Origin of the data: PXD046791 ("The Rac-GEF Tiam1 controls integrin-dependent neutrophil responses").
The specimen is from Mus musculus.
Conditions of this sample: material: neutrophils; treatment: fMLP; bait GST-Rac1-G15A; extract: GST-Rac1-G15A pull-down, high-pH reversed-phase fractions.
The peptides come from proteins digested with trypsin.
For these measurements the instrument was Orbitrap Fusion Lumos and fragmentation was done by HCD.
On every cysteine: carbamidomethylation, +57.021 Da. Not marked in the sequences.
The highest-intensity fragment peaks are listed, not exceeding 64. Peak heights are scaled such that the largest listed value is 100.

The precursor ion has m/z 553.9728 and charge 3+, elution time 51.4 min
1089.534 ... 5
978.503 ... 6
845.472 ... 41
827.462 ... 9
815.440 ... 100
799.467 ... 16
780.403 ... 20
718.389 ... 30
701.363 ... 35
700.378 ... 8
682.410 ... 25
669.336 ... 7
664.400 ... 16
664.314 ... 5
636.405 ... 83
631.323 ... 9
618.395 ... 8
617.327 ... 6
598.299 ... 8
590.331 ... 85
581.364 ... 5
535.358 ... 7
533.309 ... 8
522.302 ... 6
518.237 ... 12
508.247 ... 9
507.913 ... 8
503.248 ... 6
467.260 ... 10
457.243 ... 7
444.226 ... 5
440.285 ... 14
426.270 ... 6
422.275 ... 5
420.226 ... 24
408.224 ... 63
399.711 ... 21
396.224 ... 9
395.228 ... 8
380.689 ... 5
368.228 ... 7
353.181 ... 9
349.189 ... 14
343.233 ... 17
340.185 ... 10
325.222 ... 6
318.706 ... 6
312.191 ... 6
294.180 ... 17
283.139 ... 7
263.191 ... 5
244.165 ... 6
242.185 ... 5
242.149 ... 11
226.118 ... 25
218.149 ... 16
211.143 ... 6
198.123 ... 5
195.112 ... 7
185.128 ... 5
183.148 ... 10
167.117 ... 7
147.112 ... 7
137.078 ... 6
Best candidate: KLTPIT(fo)YPQGLAMAK (fairly high)
Molecular formula: C76H126N18O21S
Theoretical neutral mass: 1658.9066 Da
Precursor mass error: -6.0 ppm
Intensity explained: 71%
Cleavages seen: 12 of 14
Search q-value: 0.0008
Protein match: Ras-related C3 botulinum toxin substrate 1 (Rac1, P63001)
Measured neutral mass: 1658.897 Da
Residues whose order the peaks leave open: K1-L2, I5-T6
Fragment assignments: 147.112: y1, 183.148: int PI-CO, 185.128: int LA, 198.123: int PQ-CO, 211.143: int PI, 218.149: y2, 226.118: int PQ, 242.149: int GLA, 242.185: b2, 283.139: int PQG, 294.180: int LTP-H2O, 312.191: int LTP, 325.222: b3-H2O, 340.185: int PIT(fo), 343.233: b3, 349.189: y3, 396.224: int PQGL, 399.711: y8-NH3++, 408.224: y8++, 420.226: y4, 422.275: b4-H2O, 440.285: b4, 467.260: int PQGLA, 503.248: int PIT(fo)Y, 533.309: y5, 535.358: b5-H2O, 590.331: y6, 598.299: int PQGLAM, 664.400: b6-H2O, 682.410: b6, 701.363: y7-NH3, 718.389: y7, 815.440: y8, 827.462: b7-H2O, 845.472: b7, 978.503: y9, 1089.534: y10-H2O